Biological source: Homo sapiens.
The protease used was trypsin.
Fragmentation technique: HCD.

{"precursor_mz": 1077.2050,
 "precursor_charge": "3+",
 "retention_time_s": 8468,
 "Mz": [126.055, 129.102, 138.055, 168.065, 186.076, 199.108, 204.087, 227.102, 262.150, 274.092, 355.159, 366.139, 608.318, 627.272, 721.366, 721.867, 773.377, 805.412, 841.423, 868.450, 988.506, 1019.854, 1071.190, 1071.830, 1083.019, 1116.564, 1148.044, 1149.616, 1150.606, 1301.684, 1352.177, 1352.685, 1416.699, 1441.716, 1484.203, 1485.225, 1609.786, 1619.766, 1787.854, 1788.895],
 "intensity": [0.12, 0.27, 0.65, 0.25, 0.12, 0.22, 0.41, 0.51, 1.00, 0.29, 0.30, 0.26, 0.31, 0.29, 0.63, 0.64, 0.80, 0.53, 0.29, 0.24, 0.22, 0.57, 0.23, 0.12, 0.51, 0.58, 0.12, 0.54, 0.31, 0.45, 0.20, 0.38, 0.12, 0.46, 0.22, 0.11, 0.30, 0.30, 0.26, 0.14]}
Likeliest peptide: GNPEQTPVLKPEEEAPAPEVGASKPEGIDSR at M+1
ID confidence: 90%
PTMs: none
Elemental formula: C138H222N38O51
Monoisotopic mass: 3227.5946 Da
Share of listed intensity explained: 64%
Backbone bonds with an ion: 11 of 30
Taxon: Homo sapiens
Precursor neutral mass: 3228.593 Da (M+1 peak)
Order not fixed by the main ion series: G1-N2, P3-Q5, P7-K10, P11-A15, P16-A17, P18-E19, G21-A22, S23-K24, P25-D29, S30-R31
Fragment assignments:
ion	m/z
int TP	199.108
int PE	227.102
y2	262.150
int PEQ	355.159
y12 2+	608.318
b6	627.272
y14 2+	721.366
y14 2+ isotope	721.867
y7	773.377
y16 2+	805.412
y9	988.506
y29 3+	1019.854
precursor-NH3 3+	1071.190
y21 2+	1083.019
y11	1116.564
y25 2+	1301.684
y26 2+	1352.177
y26 2+ isotope	1352.685
y14	1441.716
b17	1787.854